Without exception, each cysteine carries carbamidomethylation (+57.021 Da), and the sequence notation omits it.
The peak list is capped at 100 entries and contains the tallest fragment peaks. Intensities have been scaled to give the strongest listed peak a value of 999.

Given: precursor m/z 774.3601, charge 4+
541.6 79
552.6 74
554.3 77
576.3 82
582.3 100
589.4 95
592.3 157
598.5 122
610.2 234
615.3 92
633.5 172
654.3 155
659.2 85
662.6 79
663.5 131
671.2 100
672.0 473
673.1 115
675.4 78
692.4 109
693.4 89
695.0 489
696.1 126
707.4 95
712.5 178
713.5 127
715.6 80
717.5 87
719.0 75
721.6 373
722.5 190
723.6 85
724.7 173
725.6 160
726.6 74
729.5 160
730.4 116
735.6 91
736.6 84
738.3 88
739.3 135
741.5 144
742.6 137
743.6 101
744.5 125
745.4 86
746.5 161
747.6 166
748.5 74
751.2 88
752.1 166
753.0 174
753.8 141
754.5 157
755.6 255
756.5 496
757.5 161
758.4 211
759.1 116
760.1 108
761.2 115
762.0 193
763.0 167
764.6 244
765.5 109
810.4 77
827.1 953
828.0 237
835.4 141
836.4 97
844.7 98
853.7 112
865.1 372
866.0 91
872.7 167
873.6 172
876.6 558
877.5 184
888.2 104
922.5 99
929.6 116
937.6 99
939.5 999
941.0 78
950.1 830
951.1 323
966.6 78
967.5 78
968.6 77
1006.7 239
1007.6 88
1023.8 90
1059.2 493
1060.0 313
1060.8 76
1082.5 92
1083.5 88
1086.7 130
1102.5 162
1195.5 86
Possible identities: {"AEQHAANLSCIM(ox)VTYPSTHGVYEETIR isolated at M+1": 0.70, "AEQHAAN(deam)LSCIM(ox)VTYPSTHGVYEETIR": 0.10, "AEQ(deam)HAANLSCIM(ox)VTYPSTHGVYEETIR": 0.10}
Assignments for the first candidate: [(810.4, "y6"), (966.6, "y8"), (552.6, "y9(2+)"), (695.0, "y12(2+)"), (827.1, "y14(2+)"), (876.6, "y15(2+)"), (950.1, "y16(2+)"), (1006.7, "y17(2+)"), (1086.7, "y18(2+)"), (835.4, "b8"), (922.5, "b9"), (1082.5, "b10"), (1195.5, "b11"), (672.0, "b12(2+)"), (721.6, "b13(2+)"), (941.0, "y16-18(2+)"), (836.4, "b8 M+1")]

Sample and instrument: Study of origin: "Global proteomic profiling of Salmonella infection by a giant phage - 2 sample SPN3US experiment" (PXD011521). The proteins underwent trypsin digestion. Spectra were acquired on LTQ Orbitrap Velos. Fragments were measured at unit resolution, so match them within 0.5 m/z.